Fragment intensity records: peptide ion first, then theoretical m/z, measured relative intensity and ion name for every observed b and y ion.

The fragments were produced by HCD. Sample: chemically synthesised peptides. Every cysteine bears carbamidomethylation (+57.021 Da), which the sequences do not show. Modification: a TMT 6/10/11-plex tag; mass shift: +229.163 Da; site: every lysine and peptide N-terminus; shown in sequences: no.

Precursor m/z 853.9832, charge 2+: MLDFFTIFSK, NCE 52
361.211/57 (b1);376.276/9 (y1)
463.308/9 (y2);474.295/18 (b2)
589.322/100 (b3);610.376/6 (y3)
723.460/2 (y4);736.390/15 (b4)
883.459/4 (b5);984.506/2 (b6)

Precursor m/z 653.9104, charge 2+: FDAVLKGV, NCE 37
377.239/34 (b1);492.266/100 (b2)
532.366/41 (y3);563.303/45 (b3)
566.860/55 (b6 2+);595.371/20 (b7 2+)
645.450/48 (y4);662.371/79 (b4)
744.518/17 (y5);775.455/38 (b5)
815.555/54 (y6);930.582/32 (y7)

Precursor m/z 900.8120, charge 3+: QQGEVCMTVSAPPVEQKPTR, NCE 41
175.119/16 (y1);358.229/23 (b1)
373.219/14 (y3);486.287/21 (b2)
543.309/15 (b3);592.353/19 (y8 2+)
640.880/37 (y9 2+);672.351/100 (b4)
730.477/5 (y4);771.420/86 (b5)
858.536/16 (y5);931.451/51 (b6)
987.578/6 (y6);1062.491/15 (b7)
1163.539/14 (b8);1183.700/25 (y8)
1280.752/34 (y9);1351.790/5 (y10)
1438.822/12 (y11)

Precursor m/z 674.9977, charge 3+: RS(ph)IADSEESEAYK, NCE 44
193.639/29 (b1 2+);270.173/1 (y2 2+)
277.138/41 (b2 2+);333.681/5 (b3 2+)
376.276/100 (y1);386.271/18 (b1)
426.713/32 (b5 2+);470.229/5 (b6 2+)
534.750/4 (b7 2+);539.339/61 (y2)
599.271/2 (b8 2+);610.376/42 (y3)
739.419/8 (y4);826.451/11 (y5)
955.493/3 (y6);1171.568/2 (y8)

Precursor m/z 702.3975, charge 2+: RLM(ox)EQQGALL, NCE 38
132.102/11 (y1);245.186/44 (y2)
386.271/15 (b1);452.250/9 (b5 2+)
516.279/27 (b6 2+);544.790/100 (b7 2+)
580.308/82 (b8 2+);629.362/7 (y6)
636.850/16 (b9 2+);758.404/4 (y7)
775.433/5 (b4);903.492/5 (b5)
1088.572/4 (b7);1159.609/13 (b8)

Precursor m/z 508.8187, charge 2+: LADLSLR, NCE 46
175.119/80 (y1);288.203/6 (y2)
343.254/22 (b1);375.235/5 (y3)
414.291/16 (b2);488.319/49 (y4)
529.318/100 (b3);603.346/4 (y5)
642.402/24 (b4);674.383/7 (y6)
729.434/13 (b5)